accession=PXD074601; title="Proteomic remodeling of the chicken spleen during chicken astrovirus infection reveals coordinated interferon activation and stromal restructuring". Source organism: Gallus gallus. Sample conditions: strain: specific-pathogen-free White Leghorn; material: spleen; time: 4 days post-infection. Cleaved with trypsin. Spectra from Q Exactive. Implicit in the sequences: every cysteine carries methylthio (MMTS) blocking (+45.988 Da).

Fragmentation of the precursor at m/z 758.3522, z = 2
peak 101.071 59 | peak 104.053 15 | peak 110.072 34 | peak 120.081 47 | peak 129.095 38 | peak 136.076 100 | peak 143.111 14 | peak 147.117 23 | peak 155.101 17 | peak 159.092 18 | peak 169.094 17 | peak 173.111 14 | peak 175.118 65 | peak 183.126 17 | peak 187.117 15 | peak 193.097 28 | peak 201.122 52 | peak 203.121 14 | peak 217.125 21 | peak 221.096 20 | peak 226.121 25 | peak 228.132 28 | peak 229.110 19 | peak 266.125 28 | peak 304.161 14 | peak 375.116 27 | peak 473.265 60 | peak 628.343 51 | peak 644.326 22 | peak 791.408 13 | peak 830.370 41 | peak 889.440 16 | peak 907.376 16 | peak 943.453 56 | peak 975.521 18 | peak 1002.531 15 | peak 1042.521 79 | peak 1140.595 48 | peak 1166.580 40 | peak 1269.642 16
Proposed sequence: CPQVVISFYEER
Certainty: confident, 99%
Chemical formula: C67H102N16O20S2; Calculated mass: 1514.6898 Da; Precursor mass error: +0.0 ppm; Share of listed intensity explained: 40%; Backbone bonds with an ion: 7 of 11; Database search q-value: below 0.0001; Order not fixed by the main ion series: C1-P2, S7-E10
Fragment assignments: 101.071 (immonium Q) | 120.081 (immonium F) | 136.076 (immonium Y) | 175.118 (y1) | 304.161 (y2) | 375.116 (b3) | 830.370 (y6) | 943.453 (y7) | 1042.521 (y8) | 1269.642 (y10)